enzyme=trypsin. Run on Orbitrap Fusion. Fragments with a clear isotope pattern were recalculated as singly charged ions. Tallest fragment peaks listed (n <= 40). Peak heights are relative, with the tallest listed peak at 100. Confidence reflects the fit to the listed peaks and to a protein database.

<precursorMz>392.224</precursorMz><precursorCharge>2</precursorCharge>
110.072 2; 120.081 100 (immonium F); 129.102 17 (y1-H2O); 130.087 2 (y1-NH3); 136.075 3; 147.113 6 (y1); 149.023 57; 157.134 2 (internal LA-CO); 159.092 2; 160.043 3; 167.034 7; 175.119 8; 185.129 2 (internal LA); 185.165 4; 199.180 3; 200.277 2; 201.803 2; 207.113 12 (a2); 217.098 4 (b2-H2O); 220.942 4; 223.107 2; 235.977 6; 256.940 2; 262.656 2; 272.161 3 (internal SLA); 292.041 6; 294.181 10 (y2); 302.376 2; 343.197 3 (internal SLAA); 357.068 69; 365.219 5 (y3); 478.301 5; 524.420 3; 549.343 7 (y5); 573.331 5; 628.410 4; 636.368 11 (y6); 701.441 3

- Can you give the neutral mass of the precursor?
  The expression (m/z − 1.00728) × 2 evaluates to 782.433 Da.

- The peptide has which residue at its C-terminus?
  It is lysine (K).

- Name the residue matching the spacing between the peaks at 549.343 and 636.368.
  The match is serine (S): gap 87.025, residue mass 87.032.

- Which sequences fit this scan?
  FSLAAFK, probability 0.95

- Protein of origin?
  Threonine aspartase 1 (TASP1, Q9H6P5), residues 191 to 197.